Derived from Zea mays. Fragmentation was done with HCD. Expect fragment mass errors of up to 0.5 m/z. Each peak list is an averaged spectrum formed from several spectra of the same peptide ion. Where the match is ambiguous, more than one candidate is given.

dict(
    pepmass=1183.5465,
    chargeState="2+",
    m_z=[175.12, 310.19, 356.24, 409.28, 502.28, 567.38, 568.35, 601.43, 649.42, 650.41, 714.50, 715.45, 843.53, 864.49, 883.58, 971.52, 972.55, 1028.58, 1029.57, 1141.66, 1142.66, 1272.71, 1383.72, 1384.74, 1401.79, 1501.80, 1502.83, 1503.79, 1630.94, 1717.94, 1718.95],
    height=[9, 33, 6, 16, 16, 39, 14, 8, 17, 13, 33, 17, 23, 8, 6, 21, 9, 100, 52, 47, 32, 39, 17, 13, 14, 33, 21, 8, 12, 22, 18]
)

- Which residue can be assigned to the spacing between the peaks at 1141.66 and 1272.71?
  Observed 131.05, residue mass 131.04, matched to methionine (M).

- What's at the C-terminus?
  K (lysine).

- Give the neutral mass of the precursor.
  From (m/z − 1.00728) × 2 we get 2365.078 Da.

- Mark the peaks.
  310.19 y(2)+; 409.28 y(3)+; 567.38 y(5)+; 714.50 y(6)+; 971.52 y(9)+; 1028.58 y(10)+; 1141.66 y(11)+; 1272.71 y(12)+; 1501.80 y(14)+; 1630.94 y(15)+; 1717.94 y(16)+; 502.28 b(5)+; 649.42 b(6)+; 1383.72 y(13)-NH3+; 568.35 y(5)+ 13C; 715.45 y(6)+ 13C; 972.55 y(9)+ 13C; 1029.57 y(10)+ 13C; 1142.66 y(11)+ 13C; 1384.74 y(13)-NH3+ 13C; 1502.83 y(14)+ 13C; 1718.95 y(16)+ 13C

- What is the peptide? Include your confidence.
  DITDGFSETQMLGEGAFGTVYK
P(correct): 0.99
Other possibilities: none found

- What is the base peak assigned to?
  The signal at m/z 1028.58 corresponds to y(10)+, namely the last 10 residues (GEGAFGTVYK), charge 1+.

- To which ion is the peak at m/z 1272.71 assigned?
  The peak at m/z 1272.71 comes from y(12)+, that is, the last 12 residues (MLGEGAFGTVYK), charge 1+.

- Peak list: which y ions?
  y2, y3, y5, y6, y9, y10, y11, y12, y14, y15 and y16.